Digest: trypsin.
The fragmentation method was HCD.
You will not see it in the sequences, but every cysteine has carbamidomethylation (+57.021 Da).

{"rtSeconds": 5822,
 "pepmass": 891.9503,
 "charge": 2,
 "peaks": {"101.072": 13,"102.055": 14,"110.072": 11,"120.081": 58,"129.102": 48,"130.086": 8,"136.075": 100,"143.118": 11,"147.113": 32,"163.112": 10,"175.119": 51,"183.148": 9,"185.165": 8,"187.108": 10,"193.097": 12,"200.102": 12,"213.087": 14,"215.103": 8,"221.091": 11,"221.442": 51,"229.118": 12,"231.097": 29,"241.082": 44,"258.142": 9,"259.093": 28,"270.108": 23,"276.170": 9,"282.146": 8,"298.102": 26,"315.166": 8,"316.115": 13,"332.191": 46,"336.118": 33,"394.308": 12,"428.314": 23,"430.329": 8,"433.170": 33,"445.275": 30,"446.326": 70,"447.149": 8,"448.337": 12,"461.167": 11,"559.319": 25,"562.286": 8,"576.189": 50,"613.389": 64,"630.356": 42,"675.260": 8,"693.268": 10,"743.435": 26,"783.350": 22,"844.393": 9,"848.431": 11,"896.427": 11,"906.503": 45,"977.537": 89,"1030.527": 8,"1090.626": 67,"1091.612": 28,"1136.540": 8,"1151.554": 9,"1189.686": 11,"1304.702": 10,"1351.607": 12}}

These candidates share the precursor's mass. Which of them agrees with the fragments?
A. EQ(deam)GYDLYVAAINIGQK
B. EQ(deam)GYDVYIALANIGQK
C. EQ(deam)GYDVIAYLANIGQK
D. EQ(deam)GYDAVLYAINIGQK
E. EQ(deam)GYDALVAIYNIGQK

Which one? C, EQ(deam)GYDVIAYLANIGQK. The b and y ion matches total 9 for A, 12 for B, 14 for C, 10 for D and 9 for E.

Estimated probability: 0.99
Assigned peaks: 101.072 (immonium Q) | 102.055 (a1) | 129.102 (y1-H2O) | 130.086 (y1-NH3) | 136.075 (immonium Y) | 147.113 (y1) | 187.108 (int DV-CO) | 193.097 (int GY-CO) | 215.103 (int DV) | 221.091 (int GY) | 231.097 (a2) | 241.082 (b2-H2O) | 258.142 (y2-NH3) | 259.093 (b2) | 298.102 (b3-H2O) | 315.166 (y3-NH3) | 316.115 (b3) | 332.191 (y3) | 336.118 (int GYD) | 445.275 (y4) | 461.167 (b4-H2O) | 559.319 (y5) | 576.189 (b5-H2O) | 630.356 (y6) | 675.260 (b6-H2O) | 693.268 (b6) | 743.435 (y7) | 906.503 (y8) | 977.537 (y9) | 1090.626 (y10) | 1189.686 (y11) | 1304.702 (y12)